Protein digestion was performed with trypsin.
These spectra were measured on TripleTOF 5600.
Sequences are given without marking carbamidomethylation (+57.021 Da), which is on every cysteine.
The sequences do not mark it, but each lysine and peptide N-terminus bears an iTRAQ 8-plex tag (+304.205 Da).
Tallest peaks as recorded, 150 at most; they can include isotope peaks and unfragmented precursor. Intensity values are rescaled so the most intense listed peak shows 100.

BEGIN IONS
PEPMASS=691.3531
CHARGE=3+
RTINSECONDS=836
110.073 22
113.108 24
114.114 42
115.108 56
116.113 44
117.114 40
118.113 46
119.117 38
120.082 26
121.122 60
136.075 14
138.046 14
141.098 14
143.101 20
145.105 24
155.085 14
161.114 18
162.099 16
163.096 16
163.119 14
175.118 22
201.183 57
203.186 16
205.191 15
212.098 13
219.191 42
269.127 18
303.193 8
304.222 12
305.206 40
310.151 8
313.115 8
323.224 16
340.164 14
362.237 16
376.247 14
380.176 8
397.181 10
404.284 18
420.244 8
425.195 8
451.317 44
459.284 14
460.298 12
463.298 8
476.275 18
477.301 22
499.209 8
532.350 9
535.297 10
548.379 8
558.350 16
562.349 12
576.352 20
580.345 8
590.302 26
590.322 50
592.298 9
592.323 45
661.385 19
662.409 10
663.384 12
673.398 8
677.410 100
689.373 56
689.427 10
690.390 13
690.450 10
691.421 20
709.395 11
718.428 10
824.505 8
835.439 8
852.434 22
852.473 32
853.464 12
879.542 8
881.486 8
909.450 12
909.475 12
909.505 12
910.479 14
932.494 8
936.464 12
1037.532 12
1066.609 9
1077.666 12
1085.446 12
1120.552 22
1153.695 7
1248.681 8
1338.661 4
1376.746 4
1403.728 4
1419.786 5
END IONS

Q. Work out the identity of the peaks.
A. 677.410 is y3; 121.122 is reporter; 115.108 is reporter; 689.373 is b4; 590.322 is b3; 118.113 is reporter; 116.113 is reporter; 451.317 is y1; 114.114 is reporter; 117.114 is reporter; 305.206 is intact tag; 119.117 is reporter; 113.108 is reporter; 1120.552 is b8; 852.434 is b5; 661.385 is a4; 269.127 is int(GPN); 476.275 is b2; 362.237 is b1; 340.164 is int(PNQ); 136.075 is Y immonium; 562.349 is y2-H2O; 909.475 is b6; 397.181 is int(GPNQ); 1066.609 is y6; 580.345 is y2; 881.486 is a6; 835.439 is b5-NH3; 824.505 is y4

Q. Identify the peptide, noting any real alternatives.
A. GNNVYGPNQFPEK
ID confidence: 99%